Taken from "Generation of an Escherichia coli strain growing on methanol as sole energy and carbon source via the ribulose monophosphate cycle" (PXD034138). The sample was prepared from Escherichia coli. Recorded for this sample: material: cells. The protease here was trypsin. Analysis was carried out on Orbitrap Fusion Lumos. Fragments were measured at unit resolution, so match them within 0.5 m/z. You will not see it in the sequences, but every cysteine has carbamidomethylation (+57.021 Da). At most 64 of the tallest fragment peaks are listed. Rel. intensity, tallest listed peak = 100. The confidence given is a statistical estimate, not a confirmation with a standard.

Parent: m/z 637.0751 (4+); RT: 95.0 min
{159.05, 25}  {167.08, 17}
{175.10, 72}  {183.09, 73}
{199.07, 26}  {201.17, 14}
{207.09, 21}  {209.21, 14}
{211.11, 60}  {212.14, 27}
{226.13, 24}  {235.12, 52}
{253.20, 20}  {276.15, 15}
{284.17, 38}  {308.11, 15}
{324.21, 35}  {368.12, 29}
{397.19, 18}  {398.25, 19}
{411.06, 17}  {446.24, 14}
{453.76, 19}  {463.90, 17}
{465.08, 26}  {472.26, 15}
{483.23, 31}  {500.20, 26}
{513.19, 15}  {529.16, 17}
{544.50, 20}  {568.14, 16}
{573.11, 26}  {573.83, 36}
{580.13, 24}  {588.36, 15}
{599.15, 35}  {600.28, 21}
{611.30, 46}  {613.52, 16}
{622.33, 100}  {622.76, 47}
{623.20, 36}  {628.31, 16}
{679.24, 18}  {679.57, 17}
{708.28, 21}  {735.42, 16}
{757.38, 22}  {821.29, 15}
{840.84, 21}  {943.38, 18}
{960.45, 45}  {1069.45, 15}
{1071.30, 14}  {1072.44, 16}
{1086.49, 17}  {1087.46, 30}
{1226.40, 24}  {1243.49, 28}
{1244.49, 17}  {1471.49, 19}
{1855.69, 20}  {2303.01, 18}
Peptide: ASPHDDDKPILLPGEWEVNTRR (99%)
Modifications: none
Elemental formula: C111H173N33O36
Theoretical neutral mass: 2544.2721 Da
Mass error: -0.3 ppm
Matched intensity: 28%
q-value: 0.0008
Order not fixed by the main ion series: A1-K8, P9-I10, G14-E15, W16-R21
Fragment assignments:
175.10 y1
397.19 b11 3+
529.16 y4-NH3 or b15 3+
573.83 y9 2+
622.33 y10 2+
628.31 y5-NH3
679.24 y11 2+
735.42 y12 2+
757.38 y6-NH3
840.84 y14 2+
943.38 y7-NH3
960.45 y7
1072.44 y8-NH3
1243.49 y10
1244.49 y10 13C